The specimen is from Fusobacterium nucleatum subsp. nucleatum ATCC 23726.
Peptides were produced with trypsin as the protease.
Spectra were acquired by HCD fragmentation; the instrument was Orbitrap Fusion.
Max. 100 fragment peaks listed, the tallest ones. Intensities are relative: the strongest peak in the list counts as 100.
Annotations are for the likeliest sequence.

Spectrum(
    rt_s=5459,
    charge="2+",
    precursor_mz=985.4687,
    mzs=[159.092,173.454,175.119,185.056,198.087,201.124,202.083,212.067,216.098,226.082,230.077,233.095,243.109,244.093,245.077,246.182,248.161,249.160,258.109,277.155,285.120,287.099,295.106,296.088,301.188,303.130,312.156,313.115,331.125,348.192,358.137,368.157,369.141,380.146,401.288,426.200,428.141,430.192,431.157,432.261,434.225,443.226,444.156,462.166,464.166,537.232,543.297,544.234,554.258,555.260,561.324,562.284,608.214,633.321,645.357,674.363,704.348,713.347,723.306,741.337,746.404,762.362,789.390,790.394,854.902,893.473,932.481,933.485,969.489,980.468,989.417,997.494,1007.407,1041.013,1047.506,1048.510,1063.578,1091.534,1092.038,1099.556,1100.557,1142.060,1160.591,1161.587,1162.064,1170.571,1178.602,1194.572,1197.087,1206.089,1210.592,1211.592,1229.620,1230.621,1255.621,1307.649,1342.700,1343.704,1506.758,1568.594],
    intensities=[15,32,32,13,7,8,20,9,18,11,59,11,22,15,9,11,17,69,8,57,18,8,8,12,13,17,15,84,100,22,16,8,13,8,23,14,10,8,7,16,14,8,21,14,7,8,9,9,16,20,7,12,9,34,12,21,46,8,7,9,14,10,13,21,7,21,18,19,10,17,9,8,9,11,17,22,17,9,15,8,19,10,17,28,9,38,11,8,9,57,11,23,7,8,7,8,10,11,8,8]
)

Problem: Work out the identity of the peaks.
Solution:
248.16 y2
249.16 a2
277.16 b2
348.19 b3
434.23 y4
562.28 y5
633.32 y6
746.40 y7
893.47 y8
1063.58 y10
1160.59 y11-H2O
1161.59 y11-NH3
1178.60 y11
1307.65 y12

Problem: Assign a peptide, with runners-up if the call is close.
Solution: YLAADEEDGLFIAQADTK (good, 90%)

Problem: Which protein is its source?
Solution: DNA-directed RNA polymerase subunit beta (rpoB, Q8RHI6), residues 564 to 581.

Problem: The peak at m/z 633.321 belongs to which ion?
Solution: m/z 633.321 is y6: the last 6 residues (AQADTK), charge 1+.

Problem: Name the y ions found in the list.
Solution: y2, y4, y5, y6, y7, y8, y10, y11 and y12.